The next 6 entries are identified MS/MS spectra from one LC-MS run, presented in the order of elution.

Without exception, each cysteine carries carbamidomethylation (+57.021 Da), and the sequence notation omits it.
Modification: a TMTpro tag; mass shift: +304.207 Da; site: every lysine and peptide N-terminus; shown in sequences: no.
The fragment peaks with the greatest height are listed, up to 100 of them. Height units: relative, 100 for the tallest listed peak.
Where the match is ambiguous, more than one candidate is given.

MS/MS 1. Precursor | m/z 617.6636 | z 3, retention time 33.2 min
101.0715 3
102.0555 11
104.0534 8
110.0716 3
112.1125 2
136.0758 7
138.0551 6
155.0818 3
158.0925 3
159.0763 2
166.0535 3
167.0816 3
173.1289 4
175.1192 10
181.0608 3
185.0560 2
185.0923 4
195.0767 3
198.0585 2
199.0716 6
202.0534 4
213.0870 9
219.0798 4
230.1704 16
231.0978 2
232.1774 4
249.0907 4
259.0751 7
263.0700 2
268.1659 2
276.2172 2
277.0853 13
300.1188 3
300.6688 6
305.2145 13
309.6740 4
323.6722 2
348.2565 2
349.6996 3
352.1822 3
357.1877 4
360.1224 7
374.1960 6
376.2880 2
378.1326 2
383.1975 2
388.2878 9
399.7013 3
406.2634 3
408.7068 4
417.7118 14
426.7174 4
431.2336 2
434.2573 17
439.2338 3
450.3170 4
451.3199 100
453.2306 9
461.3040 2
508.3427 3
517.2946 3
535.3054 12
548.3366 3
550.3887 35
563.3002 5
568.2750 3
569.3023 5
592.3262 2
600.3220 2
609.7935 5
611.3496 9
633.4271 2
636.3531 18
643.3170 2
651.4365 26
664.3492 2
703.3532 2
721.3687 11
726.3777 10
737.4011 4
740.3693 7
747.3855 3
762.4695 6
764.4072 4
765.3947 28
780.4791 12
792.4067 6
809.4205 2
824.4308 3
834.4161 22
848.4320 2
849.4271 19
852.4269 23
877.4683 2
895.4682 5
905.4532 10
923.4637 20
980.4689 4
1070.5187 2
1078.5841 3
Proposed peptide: ETTESAM(ox)ETVK via the M+1 peak
Estimated confidence: near certain, 99%
Runners-up: -
Mods: oxidation on M7 | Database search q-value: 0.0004
Matched peaks:
451.32: y1
550.39: y2
651.44: y3
780.48: y4
434.26: b1
535.31: b2
636.35: b3
765.39: b4
852.43: b5
923.46: b6
633.43: y3-H2O
762.47: y4-H2O
517.29: b2-H2O
747.39: b4-H2O
834.42: b5-H2O
905.45: b6-H2O
406.26: a1
737.40: a4
824.43: a5
895.47: a6
159.08: internal SA
213.09: internal TE-H2O
219.08: internal AM(ox)
231.10: internal TE
249.09: internal M(ox)E-CO
259.08: internal M(ox)E-H2O
277.09: internal M(ox)E
360.12: internal M(ox)ET-H2O
378.13: internal M(ox)ET
102.06: imm E
104.05: imm M
305.21: cleaved tag

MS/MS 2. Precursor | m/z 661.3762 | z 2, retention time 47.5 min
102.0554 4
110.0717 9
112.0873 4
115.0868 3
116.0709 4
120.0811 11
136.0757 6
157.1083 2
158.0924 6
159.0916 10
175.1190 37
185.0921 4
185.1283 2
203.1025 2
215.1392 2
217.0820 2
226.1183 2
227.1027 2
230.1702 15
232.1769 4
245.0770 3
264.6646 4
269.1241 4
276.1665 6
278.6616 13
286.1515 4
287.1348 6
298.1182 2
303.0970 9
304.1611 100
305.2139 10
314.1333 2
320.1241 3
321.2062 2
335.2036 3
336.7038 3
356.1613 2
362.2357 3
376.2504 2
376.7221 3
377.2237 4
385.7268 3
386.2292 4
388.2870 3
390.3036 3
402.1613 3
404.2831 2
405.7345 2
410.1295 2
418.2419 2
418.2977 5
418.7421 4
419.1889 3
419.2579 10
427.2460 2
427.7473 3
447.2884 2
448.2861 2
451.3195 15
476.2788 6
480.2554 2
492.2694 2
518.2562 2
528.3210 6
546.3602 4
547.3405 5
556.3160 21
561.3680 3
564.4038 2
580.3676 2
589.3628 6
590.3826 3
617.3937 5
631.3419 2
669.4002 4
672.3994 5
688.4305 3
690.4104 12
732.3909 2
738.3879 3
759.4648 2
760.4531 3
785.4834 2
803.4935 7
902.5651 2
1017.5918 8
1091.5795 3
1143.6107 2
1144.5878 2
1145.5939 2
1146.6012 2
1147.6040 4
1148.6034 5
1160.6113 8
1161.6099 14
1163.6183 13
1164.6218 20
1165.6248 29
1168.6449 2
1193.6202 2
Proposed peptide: GNLTIVDER via the M+1 peak
Estimated confidence: near certain, 99%
Runners-up: -
Mods: only the fixed ones | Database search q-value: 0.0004
Matched peaks:
175.12: y1
304.16: y2
419.19: y3
518.26: y4
631.34: y5
732.39: y6
362.24: b1
476.28: b2
589.36: b3
690.41: b4
803.49: b5
902.57: b6
1017.59: b7
157.11: y1-H2O
158.09: y1-NH3
286.15: y2-H2O
287.13: y2-NH3
402.16: y3-NH3
672.40: b4-H2O
785.48: b5-H2O
448.29: a2
561.37: a3
102.06: imm E
112.09: imm R-NH3
305.21: cleaved tag

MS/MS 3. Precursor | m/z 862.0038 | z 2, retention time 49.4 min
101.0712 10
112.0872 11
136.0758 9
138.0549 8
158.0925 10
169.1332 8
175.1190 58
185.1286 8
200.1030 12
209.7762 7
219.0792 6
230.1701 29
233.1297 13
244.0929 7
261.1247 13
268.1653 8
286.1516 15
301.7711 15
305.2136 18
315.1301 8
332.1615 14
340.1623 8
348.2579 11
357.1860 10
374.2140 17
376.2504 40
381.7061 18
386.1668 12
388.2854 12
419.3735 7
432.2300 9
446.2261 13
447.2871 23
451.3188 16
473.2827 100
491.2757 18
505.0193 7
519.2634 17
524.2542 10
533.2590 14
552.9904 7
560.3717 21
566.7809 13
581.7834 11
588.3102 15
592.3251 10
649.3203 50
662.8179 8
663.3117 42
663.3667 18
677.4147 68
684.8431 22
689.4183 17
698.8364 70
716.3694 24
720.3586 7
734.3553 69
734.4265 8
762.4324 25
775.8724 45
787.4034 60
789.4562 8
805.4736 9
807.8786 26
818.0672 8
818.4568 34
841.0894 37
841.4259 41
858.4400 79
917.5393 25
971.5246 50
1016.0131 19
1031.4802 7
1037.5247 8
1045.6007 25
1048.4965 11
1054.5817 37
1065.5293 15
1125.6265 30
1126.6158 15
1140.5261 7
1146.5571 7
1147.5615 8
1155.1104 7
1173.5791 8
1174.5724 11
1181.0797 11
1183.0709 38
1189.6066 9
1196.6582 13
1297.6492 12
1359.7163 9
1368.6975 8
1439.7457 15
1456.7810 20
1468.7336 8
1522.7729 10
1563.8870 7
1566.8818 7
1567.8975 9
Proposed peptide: AAIEEVQPEK via the M+1 peak
Estimated confidence: very likely, 95%
Runners-up: -
Mods: only the fixed ones | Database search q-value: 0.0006
Matched peaks:
451.32: y1
677.41: y3
805.47: y4
376.25: b1
447.29: b2
560.37: b3
689.42: b4
818.46: b5
348.26: a1
101.07: imm Q
305.21: cleaved tag

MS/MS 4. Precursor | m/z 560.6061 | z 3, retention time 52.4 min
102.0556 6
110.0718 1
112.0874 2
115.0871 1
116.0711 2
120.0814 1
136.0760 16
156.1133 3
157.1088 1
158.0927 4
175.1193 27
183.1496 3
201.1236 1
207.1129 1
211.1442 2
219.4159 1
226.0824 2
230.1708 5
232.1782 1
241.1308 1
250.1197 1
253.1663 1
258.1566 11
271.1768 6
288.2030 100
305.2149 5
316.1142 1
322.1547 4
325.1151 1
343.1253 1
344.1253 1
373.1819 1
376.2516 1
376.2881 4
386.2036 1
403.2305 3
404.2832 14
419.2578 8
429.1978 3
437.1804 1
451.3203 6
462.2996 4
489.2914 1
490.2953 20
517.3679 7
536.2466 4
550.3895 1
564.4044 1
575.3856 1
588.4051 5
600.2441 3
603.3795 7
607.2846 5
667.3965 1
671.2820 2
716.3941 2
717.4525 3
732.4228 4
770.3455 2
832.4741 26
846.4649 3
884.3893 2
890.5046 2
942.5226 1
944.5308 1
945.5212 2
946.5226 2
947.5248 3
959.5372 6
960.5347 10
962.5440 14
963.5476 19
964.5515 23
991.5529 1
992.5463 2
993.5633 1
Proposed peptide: NALENYAYN(deam)M(ox)R
Estimated confidence: near certain, 99%
Runners-up: -
Mods: deamidation on N9 and oxidation on M10 | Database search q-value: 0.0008
Matched peaks:
175.12: y1
322.15: y2
437.18: y3
600.24: y4
671.28: y5
419.26: b1
490.30: b2
603.38: b3
732.42: b4
846.46: b5
157.11: y1-H2O
158.09: y1-NH3
258.16: y2-CH4SO
373.18: y3-CH4SO
536.25: y4-CH4SO
607.28: y5-CH4SO
770.35: y6-CH4SO
884.39: y7-CH4SO
462.30: a2
575.39: a3
102.06: imm E
112.09: imm R-NH3
136.08: imm Y
305.21: cleaved tag

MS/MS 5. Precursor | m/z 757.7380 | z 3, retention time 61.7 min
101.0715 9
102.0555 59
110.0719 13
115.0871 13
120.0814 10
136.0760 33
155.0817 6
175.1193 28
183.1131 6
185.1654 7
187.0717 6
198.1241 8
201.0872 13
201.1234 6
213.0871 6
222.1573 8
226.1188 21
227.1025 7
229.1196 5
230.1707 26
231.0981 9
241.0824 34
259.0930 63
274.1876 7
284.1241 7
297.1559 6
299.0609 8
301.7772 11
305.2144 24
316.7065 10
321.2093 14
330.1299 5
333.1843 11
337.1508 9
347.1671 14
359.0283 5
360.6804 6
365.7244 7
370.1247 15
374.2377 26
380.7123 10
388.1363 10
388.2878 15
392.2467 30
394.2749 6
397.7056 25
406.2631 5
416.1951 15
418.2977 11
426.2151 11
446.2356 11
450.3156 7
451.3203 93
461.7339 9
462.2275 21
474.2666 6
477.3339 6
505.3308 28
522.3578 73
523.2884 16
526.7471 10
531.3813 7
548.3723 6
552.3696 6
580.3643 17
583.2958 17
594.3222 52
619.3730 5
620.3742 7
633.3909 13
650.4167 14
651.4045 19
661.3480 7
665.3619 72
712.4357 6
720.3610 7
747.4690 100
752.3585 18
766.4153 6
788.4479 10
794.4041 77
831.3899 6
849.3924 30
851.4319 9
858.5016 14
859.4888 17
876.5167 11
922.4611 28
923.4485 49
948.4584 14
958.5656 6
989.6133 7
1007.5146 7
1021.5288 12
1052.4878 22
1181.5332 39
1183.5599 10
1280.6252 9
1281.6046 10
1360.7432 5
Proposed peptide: SMAAEEEEVIEPQAK via the M+2 peak
Estimated confidence: near certain, 99%
Runners-up: -
Mods: only the fixed ones | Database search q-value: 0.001
Matched peaks:
451.32: y1
522.36: y2
650.42: y3
747.47: y4
374.24: y4++
876.52: y5
392.25: b1
523.29: b2
594.32: b3
665.36: b4
794.40: b5
923.45: b6
1052.49: b7
1181.53: b8
505.33: y2-NH3
633.39: y3-NH3
365.72: y4-NH3++
858.50: y5-H2O
859.49: y5-NH3
766.42: a5
198.12: internal PQ-CO
201.09: internal AE
201.12: internal EV-CO
226.12: internal PQ
227.10: internal EP
229.12: internal EV
231.10: internal EE-CO
241.08: internal EE-H2O
259.09: internal EE
297.16: internal PQA
330.13: internal AEE
370.12: internal EEE-H2O
388.14: internal EEE
101.07: imm Q
102.06: imm E
305.21: cleaved tag

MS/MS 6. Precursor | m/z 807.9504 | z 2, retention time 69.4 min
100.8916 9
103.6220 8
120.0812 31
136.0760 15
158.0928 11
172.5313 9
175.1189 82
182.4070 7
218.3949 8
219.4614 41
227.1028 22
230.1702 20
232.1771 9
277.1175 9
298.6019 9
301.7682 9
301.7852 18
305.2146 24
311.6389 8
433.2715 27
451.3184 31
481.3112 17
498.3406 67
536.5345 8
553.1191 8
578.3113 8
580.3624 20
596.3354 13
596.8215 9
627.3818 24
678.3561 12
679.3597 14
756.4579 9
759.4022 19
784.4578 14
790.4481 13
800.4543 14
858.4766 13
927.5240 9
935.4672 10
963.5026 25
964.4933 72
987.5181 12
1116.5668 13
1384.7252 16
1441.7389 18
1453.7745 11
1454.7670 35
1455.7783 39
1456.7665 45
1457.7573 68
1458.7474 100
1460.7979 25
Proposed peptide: QYYVEEPLLR via the M+1 peak
Estimated confidence: near certain, 99%
Runners-up: -
Mods: only the fixed ones | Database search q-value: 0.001
Matched peaks:
175.12: y1
498.34: y4
627.38: y5
433.27: b1
596.34: b2
759.40: b3
858.48: b4
987.52: b5
1116.57: b6
158.09: y1-NH3
481.31: y4-NH3
136.08: imm Y
305.21: cleaved tag

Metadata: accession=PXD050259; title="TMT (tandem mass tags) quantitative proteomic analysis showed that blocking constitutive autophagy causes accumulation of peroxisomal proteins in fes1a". In terms of species, the sample is from Arabidopsis thaliana. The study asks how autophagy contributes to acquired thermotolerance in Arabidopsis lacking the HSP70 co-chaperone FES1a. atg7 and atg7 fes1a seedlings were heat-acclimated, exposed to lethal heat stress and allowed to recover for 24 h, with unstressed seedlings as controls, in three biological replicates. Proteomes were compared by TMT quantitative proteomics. The sample: material: seedlings; medium: MS solid medium. Proteolysis was carried out with trypsin. The measurements used Q Exactive HF as the mass spectrometer and HCD for fragmentation.